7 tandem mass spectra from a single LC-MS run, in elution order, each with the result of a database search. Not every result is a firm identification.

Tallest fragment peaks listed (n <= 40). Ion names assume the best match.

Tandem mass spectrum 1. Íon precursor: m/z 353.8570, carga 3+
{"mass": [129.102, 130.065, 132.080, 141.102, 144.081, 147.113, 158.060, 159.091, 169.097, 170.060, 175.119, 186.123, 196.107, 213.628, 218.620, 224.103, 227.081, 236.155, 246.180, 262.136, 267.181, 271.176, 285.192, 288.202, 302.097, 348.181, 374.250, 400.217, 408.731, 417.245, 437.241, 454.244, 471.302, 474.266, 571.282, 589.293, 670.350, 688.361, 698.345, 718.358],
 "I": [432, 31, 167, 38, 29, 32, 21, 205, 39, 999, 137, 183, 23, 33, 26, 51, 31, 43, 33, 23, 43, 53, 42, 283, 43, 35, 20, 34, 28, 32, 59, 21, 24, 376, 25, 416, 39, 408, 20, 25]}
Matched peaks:
ion	m/z
y1 +R	175.119
y2 +I	288.202
y3 +E	417.245
y4 +G	474.266
y5 +D	589.293
y6 +V	688.361
y7²⁺ +K	408.731
y8²⁺ +G	437.241
y2-NH3	271.176
y3-NH3	400.217
y5-H2O	571.282
y6-H2O	670.350
b4-NH3	454.244
p-NH3³⁺	348.181
internal GK	186.123
internal GKV	285.192
internal DGE	302.097
immonium W	159.091
Assignment: WGKVDGEIR - 0.99
PTMs: none
Calculated monoisotopic mass: 1058.5509 Da
Intensity explained: 53%
Protein's organism: Homo sapiens

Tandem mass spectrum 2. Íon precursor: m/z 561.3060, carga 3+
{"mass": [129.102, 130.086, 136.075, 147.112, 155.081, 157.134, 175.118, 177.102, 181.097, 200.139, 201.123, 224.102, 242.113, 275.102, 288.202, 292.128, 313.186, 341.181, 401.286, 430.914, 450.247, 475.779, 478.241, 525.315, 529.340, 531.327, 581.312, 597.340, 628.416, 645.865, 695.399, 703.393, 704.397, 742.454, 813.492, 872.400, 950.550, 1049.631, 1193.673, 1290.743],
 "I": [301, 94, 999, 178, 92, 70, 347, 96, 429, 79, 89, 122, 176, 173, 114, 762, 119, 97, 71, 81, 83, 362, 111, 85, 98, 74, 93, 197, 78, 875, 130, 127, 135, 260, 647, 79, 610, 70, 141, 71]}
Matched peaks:
ion	m/z
y1 +R	175.118
y2 +L	288.202
y3 +L	401.286
y4 +Q	529.340
y5 +V	628.416
y6 +N	742.454
y7 +A	813.492
y8 +H	950.550
y8²⁺	475.779
y9²⁺ +V	525.315
y11 +GS	1193.673
y11²⁺	597.340
y12²⁺ +P	645.865
y12³⁺	430.914
y13²⁺ +V	695.399
b2 +YQ	292.128
b2-NH3	275.102
internal PG	155.081
internal PGS-H2O	224.102
internal PGS	242.113
internal VPGS	341.181
internal PGSVH	478.241
immonium Y	136.075
Assignment: YQVPGSVHANVQLLR picked at isotope +1 - 0.90
PTMs: none
Calculated monoisotopic mass: 1679.9107 Da
Intensity explained: 75%
Protein's organism: Homo sapiens

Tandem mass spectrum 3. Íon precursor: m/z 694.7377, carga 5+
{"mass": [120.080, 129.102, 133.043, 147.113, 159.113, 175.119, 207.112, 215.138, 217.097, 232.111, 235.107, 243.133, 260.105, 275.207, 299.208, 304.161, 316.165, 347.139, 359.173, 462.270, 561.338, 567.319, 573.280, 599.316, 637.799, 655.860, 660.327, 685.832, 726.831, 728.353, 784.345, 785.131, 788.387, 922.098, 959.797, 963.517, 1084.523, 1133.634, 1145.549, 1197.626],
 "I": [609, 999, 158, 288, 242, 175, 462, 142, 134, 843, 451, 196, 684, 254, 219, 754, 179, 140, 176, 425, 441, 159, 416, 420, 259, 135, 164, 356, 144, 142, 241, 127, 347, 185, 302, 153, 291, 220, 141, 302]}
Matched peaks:
ion	m/z
y1 +K	147.113
y2 +K	275.207
y8	963.517
y10 +PH	1197.626
y10²⁺	599.316
y11²⁺ +I	655.860
y24³⁺	922.098
y25³⁺ +L	959.797
b2 +FS	235.107
y1-H2O	129.102
y10-CH4SO	1133.634
y10-CH4SO²⁺	567.319
b2-H2O	217.097
b3-H2O	316.165
a2	207.112
internal KAV	299.208
internal SVC[Carbamidomethyl]	347.139
internal VC[Carbamidomethyl]V	359.173
immonium F	120.080
immonium C(cam)	133.043
Assignment: FSVC[Carbamidomethyl]VLGDQQHC[Carbamidomethyl]DEAKAVDIPHM[Oxidation]DIEALKK - 0.90
PTMs: carbamidomethylation on C4, carbamidomethylation on C12 and oxidation on M23
Calculated monoisotopic mass: 3468.6476 Da
Intensity explained: 48%
Protein's organism: Homo sapiens

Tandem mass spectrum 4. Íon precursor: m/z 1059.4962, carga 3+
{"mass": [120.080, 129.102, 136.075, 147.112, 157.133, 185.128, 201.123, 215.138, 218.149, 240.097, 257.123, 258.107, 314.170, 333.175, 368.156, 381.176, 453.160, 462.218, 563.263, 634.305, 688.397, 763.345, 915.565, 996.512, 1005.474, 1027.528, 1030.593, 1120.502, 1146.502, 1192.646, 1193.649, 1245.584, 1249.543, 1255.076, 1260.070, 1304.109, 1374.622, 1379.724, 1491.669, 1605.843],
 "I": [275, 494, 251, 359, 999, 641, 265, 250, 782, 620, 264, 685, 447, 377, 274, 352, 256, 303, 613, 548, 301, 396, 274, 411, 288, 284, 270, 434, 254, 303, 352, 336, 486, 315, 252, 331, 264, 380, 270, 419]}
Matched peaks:
ion	m/z
y1 +K	147.112
y2 +A	218.149
y3 +D	333.175
y4 +E	462.218
y5 +T	563.263
y6 +A	634.305
y7 +Q[Deamidated]	763.345
y9 +EL	1005.474
y10 +D	1120.502
y11 +E	1249.543
y13 +EL	1491.669
y22²⁺	1304.109
b2 +AL	185.128
b3 +E	314.170
y1-H2O	129.102
y2-NH3	201.123
a2	157.133
internal EQ-H2O	240.097
internal QQ	257.123
internal EQ	258.107
Assignment: ALEQQVEEMRTQLEELEDELQ[Deamidated]ATEDAK - 0.99
PTMs: deamidation on Q21
Calculated monoisotopic mass: 3175.4714 Da
Intensity explained: 61%
Protein's organism: Homo sapiens

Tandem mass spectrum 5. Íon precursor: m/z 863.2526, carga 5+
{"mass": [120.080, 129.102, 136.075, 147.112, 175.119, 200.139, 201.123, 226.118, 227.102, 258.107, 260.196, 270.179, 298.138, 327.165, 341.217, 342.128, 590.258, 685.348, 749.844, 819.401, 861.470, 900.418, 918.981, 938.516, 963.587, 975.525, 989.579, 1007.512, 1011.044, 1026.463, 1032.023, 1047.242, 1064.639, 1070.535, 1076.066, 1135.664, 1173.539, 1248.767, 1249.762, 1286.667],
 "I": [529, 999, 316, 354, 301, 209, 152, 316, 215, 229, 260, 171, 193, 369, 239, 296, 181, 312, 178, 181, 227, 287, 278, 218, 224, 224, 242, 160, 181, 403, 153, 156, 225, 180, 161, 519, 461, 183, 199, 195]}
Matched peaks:
ion	m/z
y1 +K	147.112
y2 +L	260.196
y8	963.587
y9 +T	1064.639
y10 +A	1135.664
y11 +I	1248.767
y15²⁺	861.470
y16²⁺ +D	918.981
y17²⁺ +L	975.525
y18²⁺ +A	1011.044
b2 +AK	200.139
b7	685.348
b10 +PED	1026.463
b11 +F	1173.539
b20²⁺	1032.023
y1-H2O	129.102
b25-H2O²⁺	1286.667
internal PQ	226.118
internal PE	227.102
internal EQ	258.107
internal PEA	298.138
internal PQT	327.165
internal PED	342.128
immonium F	120.080
y11 iso1	1249.762
Assignment: AKSTPEAPEDFPQTPLKGPAVEALDSEQEIATFVKDTILK picked at isotope +1 - 0.90
PTMs: none
Calculated monoisotopic mass: 4310.2210 Da
Intensity explained: 71%
Protein's organism: Homo sapiens

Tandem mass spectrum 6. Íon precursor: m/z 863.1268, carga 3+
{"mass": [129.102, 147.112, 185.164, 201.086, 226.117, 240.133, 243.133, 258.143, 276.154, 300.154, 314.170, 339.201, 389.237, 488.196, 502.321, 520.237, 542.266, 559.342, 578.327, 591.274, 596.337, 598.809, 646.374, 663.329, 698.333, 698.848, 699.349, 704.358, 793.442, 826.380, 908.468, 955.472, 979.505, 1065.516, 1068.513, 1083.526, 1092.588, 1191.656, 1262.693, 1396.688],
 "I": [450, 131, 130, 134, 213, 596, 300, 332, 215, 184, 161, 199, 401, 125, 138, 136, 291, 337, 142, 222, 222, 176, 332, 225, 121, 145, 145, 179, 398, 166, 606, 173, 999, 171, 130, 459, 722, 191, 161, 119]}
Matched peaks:
ion	m/z
y1 +K	147.112
y2 +E	276.154
y3 +L	389.237
y4 +L	502.321
y5 +G	559.342
y6 +S	646.374
y7 +F	793.442
y8 +D	908.468
y9 +A	979.505
y10 +I	1092.588
y11 +V	1191.656
y12 +A	1262.693
b2 +Q[Deamidated]K	258.143
b5 +PQI	596.337
b8 +TEE	955.472
b9 +Q	1083.526
b9²⁺	542.266
b10²⁺ +L	598.809
b11²⁺ +E	663.329
b12 +A	1396.688
b12²⁺	698.848
y1-H2O	129.102
b2-H2O	240.133
b5-H2O	578.327
b9-H2O	1065.516
internal EA	201.086
internal PQ	226.117
internal LE	243.133
internal EAV	300.154
internal LEA	314.170
internal PQI	339.201
internal TEEQ	488.196
internal PQITEE	698.333
b12²⁺ iso1	699.349
Assignment: Q[Deamidated]KPQITEEQLEAVIADFSGLLEK - 0.80; QKPQ[Deamidated]ITEEQLEAVIADFSGLLEK - 0.05
Protein's organism: Homo sapiens

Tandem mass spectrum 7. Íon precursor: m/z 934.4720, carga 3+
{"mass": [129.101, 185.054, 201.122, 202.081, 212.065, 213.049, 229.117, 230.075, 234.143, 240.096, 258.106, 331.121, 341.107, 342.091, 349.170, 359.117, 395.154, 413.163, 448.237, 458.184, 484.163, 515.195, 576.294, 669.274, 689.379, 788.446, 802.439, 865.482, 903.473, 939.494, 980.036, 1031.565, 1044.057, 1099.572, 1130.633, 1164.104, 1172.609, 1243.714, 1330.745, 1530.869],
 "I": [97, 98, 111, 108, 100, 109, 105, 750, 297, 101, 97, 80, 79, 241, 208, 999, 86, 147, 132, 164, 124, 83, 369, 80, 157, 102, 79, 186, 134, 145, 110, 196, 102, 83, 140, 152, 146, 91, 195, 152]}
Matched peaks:
ion	m/z
y2 +SK	234.143
y3 +D	349.170
y4 +V	448.237
y6 +GA	576.294
y7 +I	689.379
y8 +V	788.446
y9 +D	903.473
y10 +K	1031.565
y11 +V	1130.633
y12 +L	1243.714
y13 +S	1330.745
y15 +SL	1530.869
y17²⁺ +AQ	865.482
y20²⁺ +EDL	1044.057
y22²⁺ +EQ	1172.609
b2 +DN	230.075
b3 +E	359.117
b4 +V	458.184
y1-H2O	129.101
y21-NH3²⁺	1099.572
y22-NH3²⁺	1164.104
b2-H2O	212.065
b2-NH3	213.049
b3-H2O	341.107
b3-NH3	342.091
a2	202.081
a3	331.121
internal SL	201.122
internal EV	229.117
internal EQ-H2O	240.096
internal EQ	258.106
Assignment: DNEVEQEDLAQSLSLVKDVIGAVDSK - 0.99
PTMs: none
Calculated monoisotopic mass: 2800.3978 Da
Intensity explained: 86%
Protein's organism: Homo sapiens

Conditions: Biological source: Homo sapiens. Sample details: clinical group: histologically normal; time: fetal; material: heart; extract: basic reversed-phase peptide fractionation; method: basic reversed-phase fractionation, LTQ Orbitrap Elite; fraction: 13. The enzyme used for digestion was trypsin. Note that fragmentation was by HCD.